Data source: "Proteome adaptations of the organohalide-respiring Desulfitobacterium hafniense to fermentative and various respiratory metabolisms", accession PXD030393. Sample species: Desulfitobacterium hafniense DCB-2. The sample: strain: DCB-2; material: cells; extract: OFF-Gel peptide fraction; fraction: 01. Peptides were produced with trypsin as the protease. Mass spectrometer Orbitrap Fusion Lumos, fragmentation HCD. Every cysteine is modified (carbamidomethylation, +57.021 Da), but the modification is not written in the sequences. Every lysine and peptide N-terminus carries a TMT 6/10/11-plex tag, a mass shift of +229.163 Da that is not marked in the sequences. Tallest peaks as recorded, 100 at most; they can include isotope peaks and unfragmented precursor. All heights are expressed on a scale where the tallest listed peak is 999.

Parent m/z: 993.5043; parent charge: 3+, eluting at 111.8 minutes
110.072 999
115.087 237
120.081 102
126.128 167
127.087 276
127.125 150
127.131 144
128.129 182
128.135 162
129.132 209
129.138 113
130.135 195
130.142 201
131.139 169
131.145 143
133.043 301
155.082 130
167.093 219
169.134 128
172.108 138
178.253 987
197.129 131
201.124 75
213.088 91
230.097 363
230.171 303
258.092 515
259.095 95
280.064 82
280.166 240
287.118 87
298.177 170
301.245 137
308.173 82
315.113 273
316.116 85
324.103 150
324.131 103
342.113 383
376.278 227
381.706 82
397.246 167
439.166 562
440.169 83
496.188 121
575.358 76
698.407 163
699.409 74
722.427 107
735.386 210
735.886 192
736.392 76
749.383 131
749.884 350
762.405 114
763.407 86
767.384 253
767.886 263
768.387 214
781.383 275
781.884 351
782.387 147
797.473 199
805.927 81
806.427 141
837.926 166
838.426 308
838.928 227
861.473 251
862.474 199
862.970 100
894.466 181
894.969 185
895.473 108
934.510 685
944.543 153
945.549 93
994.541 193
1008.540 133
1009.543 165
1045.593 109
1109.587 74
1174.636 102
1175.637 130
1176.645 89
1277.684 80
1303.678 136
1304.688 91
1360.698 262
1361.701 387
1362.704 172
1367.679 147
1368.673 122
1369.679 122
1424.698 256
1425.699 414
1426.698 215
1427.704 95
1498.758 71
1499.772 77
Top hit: VGM(ox)TQVFTEEGHLIPVTVVEAGPCY
Match probability: 99%
PTMs: oxidation on M3; Calculated monoisotopic mass: 2977.4768 Da; Precursor mass error: +4.8 ppm; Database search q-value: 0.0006; Source protein: Large ribosomal subunit protein uL3 (rplC, Q250N2); Protein's organism: Desulfitobacterium hafniense; Neutral mass: 2977.491 Da
Fragment matches: immonium H (110.072), immonium F (120.081), tag reporter (126.128), tag reporter (127.125), tag reporter (127.131), tag reporter (128.129), tag reporter (128.135), tag reporter (129.132), tag reporter (129.138), tag reporter (130.135), tag reporter (130.142), tag reporter (131.139), tag reporter (131.145), immonium C(cam) (133.043), whole tag (230.171), int. PVT-H2O (280.166), int. PVT (298.177), a1 (301.245), int. GHL (308.173), int. GPC (315.113), int. EEG (316.116), y2-H2O (324.103), int. EGH (324.131), y2 (342.113), int. PVTV (397.246), y3 (439.166), y3 isotope (440.169), y4 (496.188), b5-CH4SO (698.407), b5-CH4SO isotope (699.409), b5 (762.405), b5 isotope (763.407), b12 2+ (781.383), b12 2+ isotope (781.884), b12 2+ 2nd isotope (782.387), b6-CH4SO (797.473), b13 2+ (837.926), b13 2+ isotope (838.426), b13 2+ 2nd isotope (838.928), b6 (861.473), b6 isotope (862.474), b14 2+ (894.466), b14 2+ isotope (894.969), b14 2+ 2nd isotope (895.473), b7-CH4SO (944.543), b7-CH4SO isotope (945.549), b7 (1008.540), b7 isotope (1009.543), b8-CH4SO (1045.593), b8 (1109.587), b9-CH4SO (1174.636), b9-CH4SO isotope (1175.637), b9-CH4SO 2nd isotope (1176.645), b10-CH4SO (1303.678), b10-CH4SO isotope (1304.688), b11-CH4SO (1360.698), b11-CH4SO isotope (1361.701), b11-CH4SO 2nd isotope (1362.704), b10 (1367.679), b10 isotope (1368.673), b10 2nd isotope (1369.679), b11 (1424.698), b11 isotope (1425.699), b11 2nd isotope (1426.698), b11 3rd isotope (1427.704)